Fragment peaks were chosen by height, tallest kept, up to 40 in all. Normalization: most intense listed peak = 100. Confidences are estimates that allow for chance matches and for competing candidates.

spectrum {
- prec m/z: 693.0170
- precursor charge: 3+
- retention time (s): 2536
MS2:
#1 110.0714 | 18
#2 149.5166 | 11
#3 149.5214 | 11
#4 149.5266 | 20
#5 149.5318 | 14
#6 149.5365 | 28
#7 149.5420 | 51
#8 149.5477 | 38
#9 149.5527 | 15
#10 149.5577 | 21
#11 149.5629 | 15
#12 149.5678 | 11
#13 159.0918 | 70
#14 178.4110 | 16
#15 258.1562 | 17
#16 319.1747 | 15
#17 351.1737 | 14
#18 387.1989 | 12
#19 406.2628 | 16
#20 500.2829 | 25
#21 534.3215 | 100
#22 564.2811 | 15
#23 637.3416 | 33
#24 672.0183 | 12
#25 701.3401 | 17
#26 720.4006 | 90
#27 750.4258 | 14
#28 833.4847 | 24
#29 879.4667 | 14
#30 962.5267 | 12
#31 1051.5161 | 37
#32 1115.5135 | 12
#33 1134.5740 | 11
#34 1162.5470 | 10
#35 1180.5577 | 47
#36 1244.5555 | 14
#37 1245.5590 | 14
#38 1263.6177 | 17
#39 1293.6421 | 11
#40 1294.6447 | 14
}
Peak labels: {"110.07": "imm. H", "159.09": "imm. W", "258.16": "y2-CH4SO", "319.17": "y5-CH4SO++", "351.17": "y5++", "387.20": "y3-CH4SO", "406.26": "b1", "500.28": "y4-CH4SO", "534.32": "b2", "564.28": "y4", "637.34": "y5-CH4SO", "701.34": "y5", "720.40": "b3", "750.43": "y6-CH4SO", "833.48": "b4", "879.47": "y7-CH4SO", "962.53": "b5", "1051.52": "y9-CH4SO", "1115.51": "y9", "1134.57": "b7", "1180.56": "y10-CH4SO", "1244.56": "y10", "1245.56": "y10 isotope", "1263.62": "b8", "1293.64": "y11-CH4SO", "1294.64": "y11-CH4SO isotope"}
Sequence: [TMTpro]-TQWIEGDELHLEM[Oxidation]R (prob. 0.99)
Mods: a TMTpro tag on the N-terminus and oxidation on M13
Formula: C84[13C]7H142N22[15N]2O29S
Error: +1.0 ppm
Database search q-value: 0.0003
Observed mass: 2076.029 Da
Order taken from the database: G6-D7, L11-R14

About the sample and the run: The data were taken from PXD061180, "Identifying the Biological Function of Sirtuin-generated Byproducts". Source species: Homo sapiens. Sample conditions: strain: HCT116; material: cell lysate; extract: soluble fraction after 48-58 °C heat gradient; multiplexed treatments: water control, O-acetyl-ADP-ribose, ADP-ribose, nicotinamide, NAD, AMP (1 mM each). Peptides were generated by digestion with trypsin. For these measurements the instrument was Orbitrap Fusion Lumos and fragmentation was done by HCD.